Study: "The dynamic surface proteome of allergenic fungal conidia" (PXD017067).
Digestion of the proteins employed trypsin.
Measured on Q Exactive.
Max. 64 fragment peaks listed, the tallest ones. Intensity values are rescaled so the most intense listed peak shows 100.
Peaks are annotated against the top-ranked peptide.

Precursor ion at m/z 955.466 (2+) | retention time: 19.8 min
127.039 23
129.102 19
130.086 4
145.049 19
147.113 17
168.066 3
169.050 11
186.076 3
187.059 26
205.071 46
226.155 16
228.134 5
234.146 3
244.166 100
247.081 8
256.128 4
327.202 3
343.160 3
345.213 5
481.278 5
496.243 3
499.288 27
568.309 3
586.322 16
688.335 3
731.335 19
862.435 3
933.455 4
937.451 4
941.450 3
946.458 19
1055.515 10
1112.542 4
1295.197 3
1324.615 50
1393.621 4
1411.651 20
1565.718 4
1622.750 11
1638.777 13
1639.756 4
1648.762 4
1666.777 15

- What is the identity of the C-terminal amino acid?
  Lysine, symbol K.

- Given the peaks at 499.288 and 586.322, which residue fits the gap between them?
  gap=87.034; residue=serine (S); residue mass=87.032

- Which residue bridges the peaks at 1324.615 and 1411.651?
  gap=87.036; residue=serine (S); residue mass=87.032

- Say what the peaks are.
  129.102 = y1-H2O, 130.086 = y1-NH3, 147.113 = y1, 226.155 = y2-H2O, 228.134 = internal IN, 244.166 = y2, 256.128 = internal PGT, 327.202 = y3-H2O, 343.160 = internal SPGT, 345.213 = y3, 481.278 = y5-H2O, 499.288 = y5, 568.309 = y6-H2O, 586.322 = y6, 731.335 = b7, 862.435 = y17++, 946.458 = precursor-H2O++, 1055.515 = b10, 1112.542 = b11, 1324.615 = b13, 1393.621 = b14-H2O, 1411.651 = b14, 1565.718 = b16, 1638.777 = a17, 1648.762 = b17-H2O, 1666.777 = b17

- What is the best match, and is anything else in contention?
  #1 DASETARPINGPDSPGTPK	99%

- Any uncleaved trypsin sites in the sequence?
  Zero missed sites.

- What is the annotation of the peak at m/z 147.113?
  The ion at m/z 147.113 is y1, corresponding to the last residue (K), charge 1+.